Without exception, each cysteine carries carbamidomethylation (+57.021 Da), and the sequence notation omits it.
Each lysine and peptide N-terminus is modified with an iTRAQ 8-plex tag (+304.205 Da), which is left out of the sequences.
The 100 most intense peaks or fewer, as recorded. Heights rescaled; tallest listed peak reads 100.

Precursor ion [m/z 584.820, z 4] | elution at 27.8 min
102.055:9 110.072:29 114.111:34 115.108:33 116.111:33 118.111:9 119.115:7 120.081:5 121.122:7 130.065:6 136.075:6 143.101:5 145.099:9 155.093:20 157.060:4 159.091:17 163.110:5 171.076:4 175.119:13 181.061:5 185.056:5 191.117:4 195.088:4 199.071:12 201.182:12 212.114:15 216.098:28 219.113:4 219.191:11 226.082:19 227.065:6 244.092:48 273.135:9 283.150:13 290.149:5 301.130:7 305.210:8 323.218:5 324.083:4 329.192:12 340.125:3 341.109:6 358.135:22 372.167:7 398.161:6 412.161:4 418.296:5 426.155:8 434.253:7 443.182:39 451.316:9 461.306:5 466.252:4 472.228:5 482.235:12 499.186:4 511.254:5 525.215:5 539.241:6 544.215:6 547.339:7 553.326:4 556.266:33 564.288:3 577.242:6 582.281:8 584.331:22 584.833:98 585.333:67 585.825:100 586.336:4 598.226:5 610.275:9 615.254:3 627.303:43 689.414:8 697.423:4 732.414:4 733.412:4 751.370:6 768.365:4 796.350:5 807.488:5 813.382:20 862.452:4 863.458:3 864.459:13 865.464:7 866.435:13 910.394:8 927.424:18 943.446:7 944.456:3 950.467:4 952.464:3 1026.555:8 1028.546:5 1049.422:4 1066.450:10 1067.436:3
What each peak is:
ion	m/z
y(1) +R	175.119
y(3) +PG	329.192
y(4) +H	466.252
y(8)	943.446
y(8)++	472.228
b(1) +E	434.253
b(2) +L	547.339
b(3) +W	733.412
b(4) +E	862.452
b(6)++ +VK	697.423
imm E	102.055
imm H	110.072
imm W	159.091
tag ion	305.210
reporter	114.111
reporter	115.108
reporter	116.111
reporter	118.111
reporter	119.115
reporter	121.122
b(4) M+1	863.458
y(8) M+1	944.456
Matches: {"ELWEVKPENHHPGR": "probable"}
Molecular formula: C91[13C]14H162N30[15N]2O28
Bond coverage: 8 of 13

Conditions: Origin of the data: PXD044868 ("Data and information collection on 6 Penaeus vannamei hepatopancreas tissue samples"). The sample is from Penaeus vannamei. Recorded for this sample: material: hepatopancreas; treatment: white spot syndrome virus infection; time: 12 h post infection. The proteins had been digested by trypsin. MS used: Q Exactive HF.